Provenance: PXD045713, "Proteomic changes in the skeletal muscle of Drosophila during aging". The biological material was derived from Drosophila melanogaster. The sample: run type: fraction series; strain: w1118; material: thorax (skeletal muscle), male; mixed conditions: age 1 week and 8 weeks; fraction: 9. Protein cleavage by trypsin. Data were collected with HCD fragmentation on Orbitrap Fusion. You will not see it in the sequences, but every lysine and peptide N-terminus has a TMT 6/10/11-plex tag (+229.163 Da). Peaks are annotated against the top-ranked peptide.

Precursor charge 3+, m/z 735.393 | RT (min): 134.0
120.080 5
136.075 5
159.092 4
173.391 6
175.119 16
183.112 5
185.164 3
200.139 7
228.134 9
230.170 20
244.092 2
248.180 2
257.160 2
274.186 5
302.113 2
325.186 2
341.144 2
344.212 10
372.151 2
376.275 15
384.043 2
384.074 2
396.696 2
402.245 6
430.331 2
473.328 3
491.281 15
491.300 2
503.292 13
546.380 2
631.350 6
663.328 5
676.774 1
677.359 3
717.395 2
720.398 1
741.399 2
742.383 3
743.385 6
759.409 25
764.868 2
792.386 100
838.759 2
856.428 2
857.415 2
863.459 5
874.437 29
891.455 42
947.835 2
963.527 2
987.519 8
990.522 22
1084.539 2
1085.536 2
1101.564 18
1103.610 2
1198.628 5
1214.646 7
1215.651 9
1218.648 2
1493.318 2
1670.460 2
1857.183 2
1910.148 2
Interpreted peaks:
  175.119 y1 +R
  274.186 y2 +V
  402.245 y3 +Q
  503.292 y4 +T
  631.350 y5 +Q
  759.409 y6 +Q
  874.437 y7 +D
  987.519 y8 +I
  1101.564 y9 +N
  1214.646 y10 +L
  344.212 b1 +N
  491.281 b2 +F
  677.359 b3 +W
  792.386 b4 +D
  891.455 b5 +V
  990.522 b6 +V
  1103.610 b7 +L
  257.160 y2-NH3
  741.399 y6-H2O
  742.383 y6-NH3
  856.428 y7-H2O
  857.415 y7-NH3
  1084.539 y9-NH3
  863.459 a5
  200.139 int LN-CO
  228.134 int LN
  244.092 int DQ
  302.113 int WD
  372.151 int DQQ
  120.080 imm(F)
  159.092 imm(W)
  230.170 whole tag
  1085.536 y9-NH3 isotope
  1215.651 y10 isotope
Peptide: NFWDVVLNIDQQTQVR (99%)
Mods: only the fixed ones; Cleavages seen: 15 of 15; Protein match: HECT-type E3 ubiquitin transferase (HUWE1, X2JF73); Precursor neutral mass: 2203.157 Da